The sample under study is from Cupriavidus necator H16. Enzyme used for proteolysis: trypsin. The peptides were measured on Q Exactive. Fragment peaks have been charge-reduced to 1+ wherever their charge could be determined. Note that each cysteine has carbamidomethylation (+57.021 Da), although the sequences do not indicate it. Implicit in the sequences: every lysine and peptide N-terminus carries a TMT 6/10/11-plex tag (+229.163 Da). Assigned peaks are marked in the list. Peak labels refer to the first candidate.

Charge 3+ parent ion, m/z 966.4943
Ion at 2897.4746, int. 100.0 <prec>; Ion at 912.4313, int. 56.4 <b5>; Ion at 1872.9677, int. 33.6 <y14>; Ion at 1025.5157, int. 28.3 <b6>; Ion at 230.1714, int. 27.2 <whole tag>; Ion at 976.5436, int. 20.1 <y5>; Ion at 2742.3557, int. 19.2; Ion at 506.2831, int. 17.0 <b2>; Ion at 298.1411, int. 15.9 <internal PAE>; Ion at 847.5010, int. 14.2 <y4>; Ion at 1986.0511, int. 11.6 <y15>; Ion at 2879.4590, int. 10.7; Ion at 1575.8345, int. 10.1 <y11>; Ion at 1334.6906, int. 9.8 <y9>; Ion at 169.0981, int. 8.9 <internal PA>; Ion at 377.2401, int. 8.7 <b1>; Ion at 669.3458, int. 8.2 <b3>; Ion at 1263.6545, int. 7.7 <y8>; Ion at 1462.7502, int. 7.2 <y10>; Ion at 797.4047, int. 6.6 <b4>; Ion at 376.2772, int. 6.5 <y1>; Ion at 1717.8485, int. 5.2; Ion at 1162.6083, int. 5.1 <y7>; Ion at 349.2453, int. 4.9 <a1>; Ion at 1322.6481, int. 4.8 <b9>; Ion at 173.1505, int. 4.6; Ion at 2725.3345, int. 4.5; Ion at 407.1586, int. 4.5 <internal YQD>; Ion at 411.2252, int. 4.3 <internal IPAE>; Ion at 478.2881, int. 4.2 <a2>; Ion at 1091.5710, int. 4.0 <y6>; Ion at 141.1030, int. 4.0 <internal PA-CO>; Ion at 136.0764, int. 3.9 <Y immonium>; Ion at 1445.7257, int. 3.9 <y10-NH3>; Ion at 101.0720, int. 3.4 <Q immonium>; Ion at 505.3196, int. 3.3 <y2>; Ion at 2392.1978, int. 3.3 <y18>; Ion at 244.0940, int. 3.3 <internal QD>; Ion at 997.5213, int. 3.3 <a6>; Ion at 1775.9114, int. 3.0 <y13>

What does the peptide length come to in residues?
Length: 20 residues.

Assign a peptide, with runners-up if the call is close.
1) FEYQDIPAELQATADEWREK (0.99)

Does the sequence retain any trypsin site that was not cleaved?
Count: 1. Location: after R18.